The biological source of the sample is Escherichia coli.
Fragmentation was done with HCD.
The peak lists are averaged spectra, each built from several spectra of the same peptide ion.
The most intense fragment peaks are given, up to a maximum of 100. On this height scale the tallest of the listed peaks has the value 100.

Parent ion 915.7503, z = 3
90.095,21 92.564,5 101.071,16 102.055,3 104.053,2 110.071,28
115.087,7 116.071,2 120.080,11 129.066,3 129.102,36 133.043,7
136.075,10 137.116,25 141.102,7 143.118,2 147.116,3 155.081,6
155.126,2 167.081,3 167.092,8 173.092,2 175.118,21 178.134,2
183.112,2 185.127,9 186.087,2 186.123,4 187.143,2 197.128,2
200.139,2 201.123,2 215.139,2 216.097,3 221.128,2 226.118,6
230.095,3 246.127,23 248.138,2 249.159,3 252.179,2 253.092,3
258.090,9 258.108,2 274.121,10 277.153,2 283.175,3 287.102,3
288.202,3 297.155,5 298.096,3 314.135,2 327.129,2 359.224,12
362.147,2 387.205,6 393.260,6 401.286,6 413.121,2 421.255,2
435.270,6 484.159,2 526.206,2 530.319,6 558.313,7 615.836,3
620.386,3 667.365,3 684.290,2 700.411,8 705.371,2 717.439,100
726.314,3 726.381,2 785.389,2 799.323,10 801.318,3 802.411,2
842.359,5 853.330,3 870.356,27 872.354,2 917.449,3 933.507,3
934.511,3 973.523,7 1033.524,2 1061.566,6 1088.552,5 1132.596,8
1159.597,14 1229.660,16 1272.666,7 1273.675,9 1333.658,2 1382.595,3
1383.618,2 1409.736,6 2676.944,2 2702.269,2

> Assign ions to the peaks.
175.12 (y1), 288.20 (y2), 435.27 (y3), 620.39 (y5), 717.44 (y6), 359.22 (y6 2+), 933.51 (y8), 1061.57 (y9), 1229.66 (y11), 274.12 (b2), 387.21 (b3), 684.29 (b5), 799.32 (b6), 870.36 (b7), 700.41 (y6-NH3), 133.04 (a1), 246.13 (a2), 842.36 (a7), 155.08 (int PG), 186.12 (int GK), 216.10 (int SQ), 230.10 (int PC(+57.02)-CO), 253.09 (int HD), 258.09 (int PC(+57.02)), 283.18 (int PGK), 297.16 (int PAQ), 298.10 (int C(+57.02)H), 314.14 (int TDP), 413.12 (int C(+57.02)HD), 484.16 (int C(+57.02)HDA), 526.21 (int LC(+57.02)HD), 101.07 (imm. Q), 110.07 (imm. H), 120.08 (imm. F), 934.51 (y8 isotope)

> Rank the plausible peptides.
{"C(+57.02)LLC(+57.02)HDAPC(+57.02)SQACPAQTDPGKFIR": "99%"}

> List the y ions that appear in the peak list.
y1, y2, y3, y5, y6, y8, y9 and y11.

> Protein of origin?
NAD-dependent dihydropyrimidine dehydrogenase subunit PreT (preT, P76440), residues 26 to 49.

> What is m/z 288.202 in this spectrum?
Assignment for m/z 288.202: y2, i.e. the last 2 residues (IR), charge 1+.